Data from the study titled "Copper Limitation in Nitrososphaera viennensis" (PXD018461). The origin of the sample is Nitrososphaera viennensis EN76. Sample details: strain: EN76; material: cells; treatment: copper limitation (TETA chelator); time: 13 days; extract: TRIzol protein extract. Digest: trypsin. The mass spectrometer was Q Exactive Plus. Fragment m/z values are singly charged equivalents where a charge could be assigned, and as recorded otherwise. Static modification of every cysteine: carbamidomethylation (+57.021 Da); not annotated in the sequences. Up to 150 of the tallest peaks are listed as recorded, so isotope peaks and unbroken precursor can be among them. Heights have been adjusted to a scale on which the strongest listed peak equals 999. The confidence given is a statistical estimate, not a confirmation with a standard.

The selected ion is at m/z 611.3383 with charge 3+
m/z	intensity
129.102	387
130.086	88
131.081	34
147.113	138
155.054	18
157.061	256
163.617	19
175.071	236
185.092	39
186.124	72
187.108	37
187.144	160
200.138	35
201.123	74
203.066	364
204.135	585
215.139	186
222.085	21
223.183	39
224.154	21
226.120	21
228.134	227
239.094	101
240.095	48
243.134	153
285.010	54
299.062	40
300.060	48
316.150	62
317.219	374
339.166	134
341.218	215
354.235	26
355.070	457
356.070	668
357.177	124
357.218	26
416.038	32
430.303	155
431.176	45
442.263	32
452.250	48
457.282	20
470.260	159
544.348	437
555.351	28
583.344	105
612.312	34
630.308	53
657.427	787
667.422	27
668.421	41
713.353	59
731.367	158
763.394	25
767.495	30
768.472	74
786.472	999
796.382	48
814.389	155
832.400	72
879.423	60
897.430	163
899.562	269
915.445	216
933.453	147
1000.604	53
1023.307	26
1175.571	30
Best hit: SDLDKATTTLELNLLGK
Confidence: 99%
Other possibilities: none close
Calculated mass: 1830.9939 Da; Mass error: -0.4 ppm; Protein: Aspartokinase (thrA, A0A060HPC4); Location: 372-388
Peak assignments:
  147.11 y1
  204.14 y2
  317.22 y3
  430.30 y4
  544.35 y5
  657.43 y6
  786.47 y7
  899.56 y8
  1000.60 y9
  203.07 b2
  316.15 b3
  431.18 b4
  630.31 b6
  832.40 b8
  933.45 b9
  1175.57 b11
  129.10 y1-H2O
  130.09 y1-NH3
  186.12 y2-H2O
  187.11 y2-NH3
  713.35 b7-H2O
  357.18 b7-H2O^2
  814.39 b8-H2O
  915.45 b9-H2O
  175.07 a2
  187.14 internal TL-CO
  200.14 internal KA
  215.14 internal TL
  228.13 internal LN
  243.13 internal LE
  341.22 internal LNL
  470.26 internal LELN